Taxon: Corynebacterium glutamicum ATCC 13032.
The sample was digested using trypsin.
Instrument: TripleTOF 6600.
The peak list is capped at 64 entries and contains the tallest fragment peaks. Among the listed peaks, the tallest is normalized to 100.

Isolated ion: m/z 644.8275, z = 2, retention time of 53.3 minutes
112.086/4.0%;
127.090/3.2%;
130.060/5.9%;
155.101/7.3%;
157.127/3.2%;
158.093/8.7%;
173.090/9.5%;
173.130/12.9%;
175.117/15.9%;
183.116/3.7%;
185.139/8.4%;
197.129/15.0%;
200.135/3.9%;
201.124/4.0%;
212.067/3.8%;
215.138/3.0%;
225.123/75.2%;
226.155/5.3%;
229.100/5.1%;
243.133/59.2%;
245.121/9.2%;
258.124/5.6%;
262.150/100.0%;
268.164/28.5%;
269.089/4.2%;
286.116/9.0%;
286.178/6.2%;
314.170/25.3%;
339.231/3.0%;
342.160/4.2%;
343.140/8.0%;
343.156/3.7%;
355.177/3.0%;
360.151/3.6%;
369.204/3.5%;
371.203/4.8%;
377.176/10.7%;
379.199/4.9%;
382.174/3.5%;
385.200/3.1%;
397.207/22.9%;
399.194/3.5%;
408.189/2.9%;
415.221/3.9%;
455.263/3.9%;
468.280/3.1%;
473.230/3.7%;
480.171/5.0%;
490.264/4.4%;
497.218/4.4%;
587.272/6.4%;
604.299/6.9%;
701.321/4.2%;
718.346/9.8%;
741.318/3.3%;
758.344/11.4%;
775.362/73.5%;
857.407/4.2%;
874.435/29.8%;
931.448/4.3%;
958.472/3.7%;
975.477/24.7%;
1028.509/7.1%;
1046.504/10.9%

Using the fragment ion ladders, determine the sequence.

In neutral form, the 2+ precursor at m/z 644.8275 has a mass of 1287.640 Da.

Reading the y ions from the C-terminus, with water plus a proton (19.018) as the start:
y1 175.117: +156.099 = R
y2 262.150: +87.033 = S
y3 377.176: +115.026 = D
y4 490.264: +113.088 = L/I
y5 604.299: +114.035 = N
y6 718.346: +114.047 = N
y7 775.362: +57.016 = G
y8 874.435: +99.073 = V
y9 975.477: +101.042 = T
y10 1046.504: +71.027 = A
Last y -> MH+ (whole peptide): 242.14 = a gap consistent with E + L/I, or K + N

Beginning at a proton (1.007), read the b ions from the N-terminus:
b2 243.133: +242.126 = a gap consistent with E + L/I, or K + N
b3 314.170: +71.037 = A
b4 415.221: +101.051 = T

Reading, N- to C-terminus: {242.126}ATVGNNLDSR (unresolved stretches are given as masses). Each L may be isoleucine.

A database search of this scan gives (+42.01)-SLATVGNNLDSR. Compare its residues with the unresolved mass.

- (+42.01)-SL: calculated 242.127, observed 242.126
Peptide mass: 1287.642 Da (calculated).

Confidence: 0.99
Peak annotations: 175.117 [y1]; 262.150 [y2]; 377.176 [y3]; 490.264 [y4]; 604.299 [y5]; 718.346 [y6]; 775.362 [y7]; 874.435 [y8]; 975.477 [y9]; 1046.504 [y10]; 243.133 [b2]; 314.170 [b3]; 415.221 [b4]; 158.093 [y1-17]; 245.121 [y2-17]; 360.151 [y3-17]; 473.230 [y4-17]; 587.272 [y5-17]; 701.321 [y6-17]; 758.344 [y7-17]; 857.407 [y8-17]; 958.472 [y9-17]; 1028.509 [y10-18]; 225.123 [b2-18]; 397.207 [b4-18]; 215.138 [a2]; 286.178 [a3]; 173.090 [int AT]; 201.124 [int TV]; 399.194 [int GNNL]; 112.086 [R-17 immonium]